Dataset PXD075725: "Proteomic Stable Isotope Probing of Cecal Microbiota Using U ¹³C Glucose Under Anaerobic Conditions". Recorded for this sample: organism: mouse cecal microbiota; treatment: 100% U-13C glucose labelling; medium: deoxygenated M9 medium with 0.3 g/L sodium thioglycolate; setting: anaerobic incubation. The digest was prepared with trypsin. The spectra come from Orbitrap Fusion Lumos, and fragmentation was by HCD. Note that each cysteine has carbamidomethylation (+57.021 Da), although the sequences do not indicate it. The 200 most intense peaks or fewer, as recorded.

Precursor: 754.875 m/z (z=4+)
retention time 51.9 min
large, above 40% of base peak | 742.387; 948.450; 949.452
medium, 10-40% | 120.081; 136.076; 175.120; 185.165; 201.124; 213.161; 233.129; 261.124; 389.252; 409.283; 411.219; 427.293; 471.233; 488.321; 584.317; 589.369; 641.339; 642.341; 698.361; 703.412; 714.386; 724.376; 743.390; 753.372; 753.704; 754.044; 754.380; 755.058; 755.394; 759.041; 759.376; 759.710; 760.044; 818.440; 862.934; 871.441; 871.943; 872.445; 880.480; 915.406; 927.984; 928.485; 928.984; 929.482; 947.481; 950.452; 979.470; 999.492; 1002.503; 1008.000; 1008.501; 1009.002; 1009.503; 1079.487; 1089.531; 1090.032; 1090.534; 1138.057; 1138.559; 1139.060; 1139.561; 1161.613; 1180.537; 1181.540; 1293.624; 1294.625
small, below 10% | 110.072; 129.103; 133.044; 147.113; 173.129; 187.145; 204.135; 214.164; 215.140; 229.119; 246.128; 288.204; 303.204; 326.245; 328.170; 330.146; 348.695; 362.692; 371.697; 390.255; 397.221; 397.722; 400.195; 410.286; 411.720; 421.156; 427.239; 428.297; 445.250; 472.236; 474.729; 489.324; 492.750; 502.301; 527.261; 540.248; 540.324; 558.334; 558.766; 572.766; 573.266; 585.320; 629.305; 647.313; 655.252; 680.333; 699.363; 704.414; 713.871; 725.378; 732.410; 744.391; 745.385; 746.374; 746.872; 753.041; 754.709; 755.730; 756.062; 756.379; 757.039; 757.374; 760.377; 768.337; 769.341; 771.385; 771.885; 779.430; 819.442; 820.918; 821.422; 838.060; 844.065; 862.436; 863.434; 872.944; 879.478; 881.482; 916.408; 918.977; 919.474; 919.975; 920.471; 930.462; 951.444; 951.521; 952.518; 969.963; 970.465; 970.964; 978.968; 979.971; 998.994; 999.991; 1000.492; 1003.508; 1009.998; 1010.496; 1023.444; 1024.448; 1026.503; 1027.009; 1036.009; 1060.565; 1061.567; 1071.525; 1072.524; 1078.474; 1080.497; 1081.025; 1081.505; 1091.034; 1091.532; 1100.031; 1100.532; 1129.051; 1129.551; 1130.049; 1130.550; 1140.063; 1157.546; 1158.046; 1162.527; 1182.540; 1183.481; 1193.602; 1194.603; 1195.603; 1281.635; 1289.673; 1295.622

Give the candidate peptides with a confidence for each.
RQDAIGTPYCITVDHQTLEDNTVTLR
Probability correct: 0.99
Alternatives: nothing close

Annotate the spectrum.
110.072 (immonium H), 133.044 (immonium C(cam)), 136.076 (immonium Y), 173.129 (int TV-CO), 175.120 (y1), 187.145 (int IT-CO), 201.124 (int TV), 215.140 (int IT), 233.129 (int PY-CO), 261.124 (int PY), 288.204 (y2), 362.692 (b7-H2O(2+)), 371.697 (b7(2+)), 389.252 (y3), 390.255 (y3 13C), 400.195 (b3), 411.219 (b8-H2O(2+)), 411.720 (b8-H2O(2+) 13C), 421.156 (int PYC), 471.233 (b4), 472.236 (b4 13C), 488.321 (y4), 489.324 (y4 13C), 492.750 (b9-H2O(2+)), 572.766 (b10-H2O(2+)), 573.266 (b10-H2O(2+) 13C), 584.317 (b5), 585.320 (b5 13C), 589.369 (y5), 629.305 (b11-H2O(2+)), 641.339 (b6), 642.341 (b6 13C), 703.412 (y6), 704.414 (y6 13C), 713.871 (y12(2+)), 724.376 (b7-H2O), 725.378 (b7-H2O 13C), 742.387 (b7), 743.390 (b7 13C), 744.391 (b7 13C2), 759.041 (y19(3+)), 759.376 (y19(3+) 13C), 759.710 (y19(3+) 13C2), 760.044 (y19(3+) 13C3), 771.385 (y13(2+)), 771.885 (y13(2+) 13C), 818.440 (y7), 819.442 (y7 13C), 820.918 (y14(2+)), 821.422 (y14(2+) 13C), 862.436 (y15-H2O(2+)), 862.934 (y15-NH3(2+)), 863.434 (y15-NH3(2+) 13C), 871.441 (y15(2+)), 871.943 (y15(2+) 13C), 872.445 (y15(2+) 13C2), 872.944 (y15(2+) 13C3), 918.977 (y16-H2O(2+)), 919.474 (y16-NH3(2+)), 919.975 (y16-NH3(2+) 13C), 920.471 (y16-NH3(2+) 13C2), 927.984 (y16(2+)), 928.485 (y16(2+) 13C), 928.984 (y16(2+) 13C2), 929.482 (y16(2+) 13C3), 930.462 (y8-NH3), 947.481 (y8), 969.963 (b17-H2O(2+)), 970.465 (b17-H2O(2+) 13C), 970.964 (b17-H2O(2+) 13C2), 978.968 (b17(2+)), 979.470 (b17(2+) 13C), 979.971 (b17(2+) 13C2), 998.994 (y17-H2O(2+)), 999.492 (y17-NH3(2+)), 999.991 (y17-NH3(2+) 13C), 1000.492 (y17-NH3(2+) 13C2), 1002.503 (b9), 1003.508 (b9 13C), 1008.000 (y17(2+)), 1008.501 (y17(2+) 13C), 1009.002 (y17(2+) 13C2), 1009.503 (y17(2+) 13C3), 1026.503 (b18-H2O(2+)), 1027.009 (b18-H2O(2+) 13C), 1060.565 (y9), 1061.567 (y9 13C), 1081.025 (y18-NH3(2+)), 1089.531 (y18(2+)), 1090.032 (y18(2+) 13C), 1090.534 (y18(2+) 13C2), 1091.034 (y18(2+) 13C3), 1100.031 (b19(2+)), 1100.532 (b19(2+) 13C), 1129.051 (y19-H2O(2+)), 1129.551 (y19-NH3(2+)), 1130.049 (y19-NH3(2+) 13C), 1130.550 (y19-NH3(2+) 13C2), 1138.057 (y19(2+)), 1138.559 (y19(2+) 13C), 1139.060 (y19(2+) 13C2), 1139.561 (y19(2+) 13C3), 1157.546 (b20(2+)), 1158.046 (b20(2+) 13C), 1161.613 (y10), 1162.527 (b10), 1289.673 (y11)
Probable second peptide in the scan: VIITMPETMSVER [z=2] - 213.161 (b2), 326.245 (b3), 427.293 (b4), 558.334 (b5), 948.450 (y8), 1079.487 (y9), 1180.537 (y10), 1293.624 (y11)